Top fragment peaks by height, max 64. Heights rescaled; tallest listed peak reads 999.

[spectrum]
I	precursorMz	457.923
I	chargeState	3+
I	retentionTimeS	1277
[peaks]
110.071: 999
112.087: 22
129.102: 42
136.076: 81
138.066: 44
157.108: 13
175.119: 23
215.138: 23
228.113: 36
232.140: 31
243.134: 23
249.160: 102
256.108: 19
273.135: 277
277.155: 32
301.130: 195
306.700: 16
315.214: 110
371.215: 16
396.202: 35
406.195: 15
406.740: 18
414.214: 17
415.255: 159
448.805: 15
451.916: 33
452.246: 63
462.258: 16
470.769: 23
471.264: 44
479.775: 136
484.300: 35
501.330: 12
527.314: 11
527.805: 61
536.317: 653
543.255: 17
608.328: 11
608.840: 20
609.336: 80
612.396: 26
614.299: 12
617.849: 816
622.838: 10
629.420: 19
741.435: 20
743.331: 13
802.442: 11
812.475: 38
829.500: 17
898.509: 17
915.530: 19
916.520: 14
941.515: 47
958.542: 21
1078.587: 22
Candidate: HYIEAEKLRGR
Chance of being right: 99%
PTMs: none
Explained intensity: 94%
Cleavages seen: 9 of 10
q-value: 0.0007
Protein's organism: Homo sapiens
Measured neutral mass: 1370.747 Da
Order not shown by the fragments: L8-R9
Peak identities:
mz,ion
175.119,y1 +R
232.140,y2 +G
501.330,y4 +LR
629.420,y5 +K
315.214,y5++
829.500,y7 +AE
415.255,y7++
958.542,y8 +E
479.775,y8++
536.317,y9++ +I
617.849,y10++ +Y
301.130,b2 +HY
414.214,b3 +I
543.255,b4 +E
614.299,b5 +A
743.331,b6 +E
157.108,y1-H2O
371.215,y3-NH3
484.300,y4-NH3
612.396,y5-NH3
306.700,y5-NH3++
741.435,y6-NH3
812.475,y7-NH3
406.740,y7-NH3++
941.515,y8-NH3
470.769,y8-H2O++
471.264,y8-NH3++
527.314,y9-H2O++
527.805,y9-NH3++
608.840,y10-H2O++
609.336,y10-NH3++
396.202,b3-H2O
273.135,a2
451.916,prec-H2O+++
452.246,prec-NH3+++
215.138,int. IE-CO
243.134,int. IE
249.160,int. YI-CO
277.155,int. YI
406.195,int. YIE
110.071,immonium H
112.087,immonium R-NH3
136.076,immonium Y

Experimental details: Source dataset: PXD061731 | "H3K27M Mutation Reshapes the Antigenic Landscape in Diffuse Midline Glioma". This one is from Homo sapiens. No enzymatic digestion preceded the measurement of these peptides. Run on Orbitrap Exploris 480, fragmented with HCD.